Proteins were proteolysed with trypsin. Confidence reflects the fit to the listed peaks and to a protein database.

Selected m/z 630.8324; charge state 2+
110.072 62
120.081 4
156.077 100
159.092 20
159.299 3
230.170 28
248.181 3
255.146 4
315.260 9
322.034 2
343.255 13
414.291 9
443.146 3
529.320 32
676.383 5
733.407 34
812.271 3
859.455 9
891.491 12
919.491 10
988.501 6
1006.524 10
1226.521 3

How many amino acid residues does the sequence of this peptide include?
It contains 9 residues.

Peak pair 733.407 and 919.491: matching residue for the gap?
The separation is 186.084, consistent with tryptophan (W) at residue mass 186.079.

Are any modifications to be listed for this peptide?
Yes, it bears a TMT 6/10/11-plex tag on the N-terminus.

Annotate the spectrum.
- y(1), 156.08
- y(2), 255.15
- b(1), 343.26
- b(2), 414.29
- b(3), 529.32
- b(4), 676.38
- b(5), 733.41
- b(6), 919.49
- b(7), 1006.52
- b(7)-H2O, 988.50
- a(1), 315.26
- a(6), 891.49
- immonium H, 110.07
- immonium F, 120.08
- immonium W, 159.09
- intact tag, 230.17

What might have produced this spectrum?
(+229.16)-IADFGWSVH (prob. 99%)

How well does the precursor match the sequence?
Theory gives m/z 630.8324; the error is then +0.1 ppm.

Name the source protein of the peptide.
Aurora kinase B (AURKB, Q96GD4), residues 216 to 224; the same sequence is also encoded elsewhere (other genes: 2).